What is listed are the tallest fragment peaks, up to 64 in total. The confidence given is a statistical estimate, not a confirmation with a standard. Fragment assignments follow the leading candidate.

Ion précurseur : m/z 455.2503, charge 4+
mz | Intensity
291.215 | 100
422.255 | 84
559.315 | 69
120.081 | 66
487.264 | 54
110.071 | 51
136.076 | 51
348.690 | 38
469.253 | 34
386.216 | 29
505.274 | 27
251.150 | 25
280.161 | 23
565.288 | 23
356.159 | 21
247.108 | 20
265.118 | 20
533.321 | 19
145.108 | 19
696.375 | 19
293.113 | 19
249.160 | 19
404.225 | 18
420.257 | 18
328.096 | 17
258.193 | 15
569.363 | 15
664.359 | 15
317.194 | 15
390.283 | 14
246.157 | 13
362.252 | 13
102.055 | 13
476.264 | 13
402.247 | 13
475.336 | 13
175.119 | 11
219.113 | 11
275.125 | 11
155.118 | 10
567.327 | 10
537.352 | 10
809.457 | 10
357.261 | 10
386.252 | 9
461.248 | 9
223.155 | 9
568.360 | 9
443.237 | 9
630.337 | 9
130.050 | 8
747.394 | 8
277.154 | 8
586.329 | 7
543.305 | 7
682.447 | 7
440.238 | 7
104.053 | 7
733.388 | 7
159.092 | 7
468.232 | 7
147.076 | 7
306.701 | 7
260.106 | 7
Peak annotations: y1 +K[+144.1021] = 291.22, y2 +M = 422.26, y3 +H = 559.32, y3^2 = 280.16, y4 +H = 696.38, y4^2 = 348.69, y5 +L = 809.46, y7^2 +YI = 543.31, b1 +[+144.1021]-T = 246.16, b2 +A = 317.19, b3 +S = 404.23, b4 +T = 505.27, b6 +VE = 733.39, b10^2 = 630.34, b3-18 = 386.22, b4-18 = 487.26, b5-18 = 586.33, internal-LH-28 = 223.16, internal-YI-28 = 249.16, internal-LH = 251.15, internal-EY-28 = 265.12, internal-HH = 275.13, internal-YI = 277.15, internal-EY = 293.11, immonium E = 102.06, immonium M = 104.05, immonium H = 110.07, immonium Y = 136.08, whole tag = 145.11
Sequence: [+144.1021]-TASTVEYILHHMK[+144.1021]
Confidence: 99%
PTMs: an iTRAQ 4-plex tag on the N-terminus and an iTRAQ 4-plex tag on K13
Chemical formula: C76[13C]6H132N20[15N]2O22S
Calculated mass: 1816.9749 Da
Mass error: -1.6 ppm
Backbone bonds with an ion: 10 of 12
From protein: Probable isocitrate dehydrogenase [NAD] gamma 2, mitochondrial (Q8BPC6)
Protein positions: 369-381
Organism: Mus musculus
Observed mass: 1816.972 Da
Order not shown by the fragments: V5-E6, Y7-I8

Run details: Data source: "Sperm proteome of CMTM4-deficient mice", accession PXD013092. Source species: Mus musculus. The sample was digested using trypsin. Spectrometer: Q Exactive.